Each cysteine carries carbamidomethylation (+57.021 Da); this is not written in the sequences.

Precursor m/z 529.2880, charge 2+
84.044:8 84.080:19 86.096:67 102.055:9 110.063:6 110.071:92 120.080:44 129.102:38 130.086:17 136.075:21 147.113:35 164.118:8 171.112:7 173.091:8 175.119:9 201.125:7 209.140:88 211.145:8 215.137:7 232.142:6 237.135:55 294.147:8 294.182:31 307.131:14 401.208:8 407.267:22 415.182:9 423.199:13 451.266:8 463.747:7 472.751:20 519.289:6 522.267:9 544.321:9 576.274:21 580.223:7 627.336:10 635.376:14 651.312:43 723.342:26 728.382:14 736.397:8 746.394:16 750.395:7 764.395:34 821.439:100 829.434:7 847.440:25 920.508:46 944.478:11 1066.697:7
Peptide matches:
1. HVADVELFK | confident, 99%
Modifications: none
Molecular formula: C49H76N12O14
Mass error: +1.0 ppm
Matched intensity: 72%
Bonds covered: 7 of 8
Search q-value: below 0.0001
Taxon: Toxoplasma gondii
Interpreted peaks:
- E-H2O immonium, 84.044
- K-NH3 immonium, 84.080
- L/I immonium, 86.096
- E immonium, 102.055
- H immonium, 110.071
- F immonium, 120.080
- y1-H2O, 129.102
- y1-NH3, 130.086
- y1, 147.113
- VA internal, 171.112
- a2, 209.140
- b2, 237.135
- y2, 294.182
- y3, 407.267
- ADVE internal, 415.182
- b4, 423.199
- b5, 522.267
- y5, 635.376
- b6, 651.312
- a7, 736.397
- b7, 764.395
- y7, 821.439
- y8, 920.508

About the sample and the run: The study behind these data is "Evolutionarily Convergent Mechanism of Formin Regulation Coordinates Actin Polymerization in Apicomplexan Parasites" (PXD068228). The material is from Toxoplasma gondii ME49. Digest: trypsin. The instrument was Orbitrap Eclipse.